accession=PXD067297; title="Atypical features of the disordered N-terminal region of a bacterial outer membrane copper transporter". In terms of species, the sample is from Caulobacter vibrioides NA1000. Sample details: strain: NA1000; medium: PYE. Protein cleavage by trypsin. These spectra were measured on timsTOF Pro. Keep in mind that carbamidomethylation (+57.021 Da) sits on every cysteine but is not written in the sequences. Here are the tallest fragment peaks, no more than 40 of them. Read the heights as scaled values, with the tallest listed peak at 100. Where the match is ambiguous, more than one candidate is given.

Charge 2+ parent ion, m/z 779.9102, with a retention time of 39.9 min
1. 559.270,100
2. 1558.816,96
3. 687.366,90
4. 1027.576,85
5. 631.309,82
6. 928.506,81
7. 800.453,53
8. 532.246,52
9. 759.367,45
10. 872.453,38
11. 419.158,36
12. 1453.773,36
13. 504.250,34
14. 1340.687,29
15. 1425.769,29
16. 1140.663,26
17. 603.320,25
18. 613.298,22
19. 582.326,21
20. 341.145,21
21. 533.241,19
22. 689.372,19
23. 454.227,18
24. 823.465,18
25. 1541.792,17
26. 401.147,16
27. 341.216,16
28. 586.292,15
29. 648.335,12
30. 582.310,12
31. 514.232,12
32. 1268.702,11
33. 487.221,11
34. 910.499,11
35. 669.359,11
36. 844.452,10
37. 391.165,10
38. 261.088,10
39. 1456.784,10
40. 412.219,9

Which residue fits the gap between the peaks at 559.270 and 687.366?
The two peaks differ by 128.096; this matches lysine (K), residue mass 128.095.

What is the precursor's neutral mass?
It comes to 1557.806 Da, via (m/z − 1.00728) × 2.

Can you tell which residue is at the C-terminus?
It is serine (S).

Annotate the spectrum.
559.270 y6, 687.366 y7, 800.453 y8, 928.506 y9, 1027.576 y10, 1140.663 y11, 419.158 b4, 532.246 b5, 631.309 b6, 759.367 b7, 872.453 b8, 1340.687 b13, 1453.773 b14, 669.359 y7-H2O, 910.499 y9-H2O, 401.147 b4-H2O, 514.232 b5-H2O, 613.298 b6-H2O, 391.165 a4, 504.250 a5, 603.320 a6, 1425.769 a14, 1558.816 precursor, 261.088 int(ME), 341.145 int(PGEG), 341.216 int(LVQ), 412.219 int(KPGE), 454.227 int(PGEGI)

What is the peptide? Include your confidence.
TGMELVQIKPGEGIS (prob. 99%)

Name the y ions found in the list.
y6, y7, y8, y9, y10 and y11.